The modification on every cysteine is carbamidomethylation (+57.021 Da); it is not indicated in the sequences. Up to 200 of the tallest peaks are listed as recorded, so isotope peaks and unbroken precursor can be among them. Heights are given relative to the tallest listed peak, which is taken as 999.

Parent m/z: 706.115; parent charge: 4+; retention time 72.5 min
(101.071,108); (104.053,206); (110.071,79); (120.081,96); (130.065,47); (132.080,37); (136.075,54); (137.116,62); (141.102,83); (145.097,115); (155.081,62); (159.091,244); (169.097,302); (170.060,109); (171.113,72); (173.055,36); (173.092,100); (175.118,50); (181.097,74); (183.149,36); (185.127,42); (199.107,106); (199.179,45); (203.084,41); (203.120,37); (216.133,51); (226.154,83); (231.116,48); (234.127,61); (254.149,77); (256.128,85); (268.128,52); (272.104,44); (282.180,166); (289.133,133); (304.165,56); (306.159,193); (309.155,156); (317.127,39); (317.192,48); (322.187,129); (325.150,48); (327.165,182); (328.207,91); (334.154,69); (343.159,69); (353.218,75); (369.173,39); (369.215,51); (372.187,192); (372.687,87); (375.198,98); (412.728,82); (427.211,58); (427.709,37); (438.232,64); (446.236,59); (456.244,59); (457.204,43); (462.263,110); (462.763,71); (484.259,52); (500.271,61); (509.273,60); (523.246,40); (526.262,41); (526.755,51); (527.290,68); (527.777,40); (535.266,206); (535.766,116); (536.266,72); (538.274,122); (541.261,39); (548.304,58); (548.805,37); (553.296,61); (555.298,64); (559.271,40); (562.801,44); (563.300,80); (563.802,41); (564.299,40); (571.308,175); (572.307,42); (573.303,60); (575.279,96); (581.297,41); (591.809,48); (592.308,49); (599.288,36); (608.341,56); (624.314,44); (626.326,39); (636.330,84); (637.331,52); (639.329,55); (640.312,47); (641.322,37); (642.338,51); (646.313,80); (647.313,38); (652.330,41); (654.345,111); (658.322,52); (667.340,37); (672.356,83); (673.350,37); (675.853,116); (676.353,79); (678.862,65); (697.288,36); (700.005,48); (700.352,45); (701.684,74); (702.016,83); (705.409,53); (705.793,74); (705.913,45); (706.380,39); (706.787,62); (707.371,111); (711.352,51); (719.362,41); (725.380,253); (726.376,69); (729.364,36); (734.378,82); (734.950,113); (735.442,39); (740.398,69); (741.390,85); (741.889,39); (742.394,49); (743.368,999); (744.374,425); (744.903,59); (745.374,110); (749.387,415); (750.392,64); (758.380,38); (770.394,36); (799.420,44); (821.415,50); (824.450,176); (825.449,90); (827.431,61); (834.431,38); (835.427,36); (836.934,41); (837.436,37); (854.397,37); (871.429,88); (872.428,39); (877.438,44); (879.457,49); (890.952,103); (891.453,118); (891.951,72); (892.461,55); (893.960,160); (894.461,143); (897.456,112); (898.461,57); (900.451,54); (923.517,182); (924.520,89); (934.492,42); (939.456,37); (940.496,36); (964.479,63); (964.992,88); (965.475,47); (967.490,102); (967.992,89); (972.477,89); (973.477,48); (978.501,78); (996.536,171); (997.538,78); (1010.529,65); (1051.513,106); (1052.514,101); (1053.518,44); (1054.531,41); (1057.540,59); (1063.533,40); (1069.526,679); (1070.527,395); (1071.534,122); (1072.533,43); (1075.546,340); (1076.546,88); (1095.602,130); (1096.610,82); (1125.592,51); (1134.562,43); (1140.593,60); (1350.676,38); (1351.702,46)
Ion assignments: y1 +R at 175.118, y3 +AA at 317.192, y4 +E at 446.236, y5 +E at 575.279, y6 +A at 646.313, y7 +P at 743.368, y7++ at 372.187, y8 +Q at 871.429, y9 +T at 972.477, y10 +P at 1069.526, y10++ at 535.266, y11++ +L at 591.809, y13++ +PA at 675.853, y14++ +S at 719.362, y22++ at 1075.546, b2 +TA at 173.092, b6 at 559.271, b7 +I at 672.356, b11 at 996.536, b12 +V at 1095.602, y8-NH3 at 854.397, y8-H2O++ at 427.211, y10-H2O at 1051.513, y10-H2O++ at 526.262, y10-NH3++ at 526.755, y13-NH3++ at 667.340, y28-H2O++ at 1351.702, b2-H2O at 155.081, b6-H2O at 541.261, b7-H2O at 654.345, b8-H2O at 725.380, b10-H2O at 879.457, a2 at 145.097, int(PGV) at 254.149, int(SPA) at 256.128, int(IAP) at 282.180, int(PTQ-H2O) at 309.155, int(PTQ) at 327.165, int(ASSP) at 343.159, int(PGVV) at 353.218, int(SPAL) at 369.215, int(PGVVM) at 484.259, int(PTSTI) at 500.271, int(PGVVMA) at 555.298, int(PTSTIA) at 571.308, int(PALPTQ) at 608.341, imm(Q) at 101.071, imm(M) at 104.053, y7++ iso1 at 372.687, y8-H2O++ iso1 at 427.709, y10++ iso1 at 535.766, y10++ iso2 at 536.266, int(PTSTIA) iso1 at 572.307, y11++ iso1 at 592.308, y6 iso1 at 647.313, y13++ iso1 at 676.353, y7 iso1 at 744.374, y7 iso2 at 745.374, y8 iso1 at 872.428, y9 iso1 at 973.477, b11 iso1 at 997.538, y10-H2O iso1 at 1052.514, y10-H2O iso2 at 1053.518, y10-H2O iso3 at 1054.531, y10 iso1 at 1070.527, y10 iso2 at 1071.534, y10 iso3 at 1072.533, b12 iso1 at 1096.610
Possible sequences: {"TAPTSTIAPGVVMASSPALPTQPAEEAAR": 0.98}
Modifications: none; Bond coverage: 17 of 28; Protein: Cyclic AMP-responsive element-binding protein 1 (CREB1, P16220); Residues: 242-270; Taxon: Homo sapiens; Order not shown by the fragments: T1-A2, P3-T6, A8-V11, M13-S15, P17-A18

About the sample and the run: Taxon: Homo sapiens. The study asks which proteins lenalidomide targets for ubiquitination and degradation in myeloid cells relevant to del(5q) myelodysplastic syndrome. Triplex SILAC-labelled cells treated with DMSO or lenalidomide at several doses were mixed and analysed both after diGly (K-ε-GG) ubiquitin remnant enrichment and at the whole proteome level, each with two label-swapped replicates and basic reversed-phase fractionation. Experimental condition: extract: whole proteome; method: triplex SILAC (light/medium/heavy), basic reversed-phase fractionation, Q Exactive; silac mix: light lenalidomide 1 uM, medium lenalidomide 10 uM, heavy DMSO; fraction: 09. Enzyme: trypsin. The experiment used HCD for fragmentation.